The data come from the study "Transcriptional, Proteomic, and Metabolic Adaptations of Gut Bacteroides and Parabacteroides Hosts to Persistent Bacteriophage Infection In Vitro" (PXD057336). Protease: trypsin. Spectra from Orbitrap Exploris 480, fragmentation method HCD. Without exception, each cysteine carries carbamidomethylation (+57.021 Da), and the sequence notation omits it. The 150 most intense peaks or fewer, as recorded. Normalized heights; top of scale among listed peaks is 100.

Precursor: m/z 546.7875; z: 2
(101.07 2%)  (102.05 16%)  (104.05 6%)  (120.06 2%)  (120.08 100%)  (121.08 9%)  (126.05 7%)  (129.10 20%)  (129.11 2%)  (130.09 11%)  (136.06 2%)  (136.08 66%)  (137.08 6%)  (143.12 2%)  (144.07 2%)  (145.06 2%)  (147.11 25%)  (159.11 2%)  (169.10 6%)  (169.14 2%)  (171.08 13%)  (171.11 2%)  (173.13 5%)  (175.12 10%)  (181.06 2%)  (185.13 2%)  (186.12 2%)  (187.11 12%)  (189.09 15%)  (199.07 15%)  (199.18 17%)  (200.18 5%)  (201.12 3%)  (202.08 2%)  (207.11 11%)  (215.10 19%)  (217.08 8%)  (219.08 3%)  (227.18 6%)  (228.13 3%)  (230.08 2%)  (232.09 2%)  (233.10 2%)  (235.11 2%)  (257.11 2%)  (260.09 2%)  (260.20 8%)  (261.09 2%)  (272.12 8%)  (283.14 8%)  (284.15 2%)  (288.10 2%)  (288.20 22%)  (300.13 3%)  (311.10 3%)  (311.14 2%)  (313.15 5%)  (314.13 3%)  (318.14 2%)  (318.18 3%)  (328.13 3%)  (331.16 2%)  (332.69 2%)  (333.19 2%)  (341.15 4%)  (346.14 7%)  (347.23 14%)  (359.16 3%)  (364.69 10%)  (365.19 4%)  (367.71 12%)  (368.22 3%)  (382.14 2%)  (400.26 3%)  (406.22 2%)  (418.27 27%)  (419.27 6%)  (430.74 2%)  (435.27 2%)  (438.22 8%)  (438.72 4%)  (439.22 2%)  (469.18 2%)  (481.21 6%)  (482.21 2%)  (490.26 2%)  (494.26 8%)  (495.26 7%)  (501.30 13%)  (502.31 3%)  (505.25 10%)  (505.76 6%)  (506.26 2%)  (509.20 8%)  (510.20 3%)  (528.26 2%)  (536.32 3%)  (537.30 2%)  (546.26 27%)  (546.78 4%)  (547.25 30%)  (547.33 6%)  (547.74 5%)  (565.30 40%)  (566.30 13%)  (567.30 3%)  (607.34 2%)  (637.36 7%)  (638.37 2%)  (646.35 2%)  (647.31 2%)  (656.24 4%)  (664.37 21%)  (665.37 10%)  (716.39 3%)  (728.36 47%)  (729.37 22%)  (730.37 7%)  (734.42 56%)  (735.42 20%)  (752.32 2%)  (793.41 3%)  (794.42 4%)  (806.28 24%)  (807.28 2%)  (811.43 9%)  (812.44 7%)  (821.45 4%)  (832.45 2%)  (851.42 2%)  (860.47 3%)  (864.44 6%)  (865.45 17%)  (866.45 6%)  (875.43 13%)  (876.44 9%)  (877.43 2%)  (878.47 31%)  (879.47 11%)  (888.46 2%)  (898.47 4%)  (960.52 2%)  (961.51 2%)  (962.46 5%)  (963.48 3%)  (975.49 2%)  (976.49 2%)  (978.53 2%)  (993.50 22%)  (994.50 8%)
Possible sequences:
- VDGSPTTFLR (prob. 99%)
Mods: none
Theoretical neutral mass: 1091.5611 Da
Precursor mass error: -0.6 ppm
Bond coverage: 9 of 9
Measured neutral mass: 1091.560 Da
Residues whose order the peaks leave open: none
Peaks accounted for: 120.08: imm. F | 734.42: y6 | 878.47: y8 | 288.20: y2 | 993.50: y9 | 735.42: y6 13C | 215.10: b2 | 187.11: a2 | 367.71: y6++ | 879.47: y8 13C | 175.12: y1 | 121.08: imm. F 13C | 272.12: b3 | 994.50: y9 13C | 637.36: y5 | 821.45: y7 | 341.15: b4-H2O | 368.22: y6++ 13C | 536.32: y4 | 860.47: y8-H2O | 359.16: b4 | 638.37: y5 13C | 975.49: y9-H2O | 435.27: y3 | 129.11: imm. R | 331.16: a4 | 430.74: y8-H2O++ | 976.49: y9-H2O 13C | 260.09: internal DGS
Likely also present: ESFYM[+15.9949]ASLK (2+), giving 147.11: y1 | 217.08: b2 | 260.20: y2 | 347.23: y3 | 418.27: y4 | 565.30: y5 | 728.36: y6 | 875.43: y7 | 962.46: y8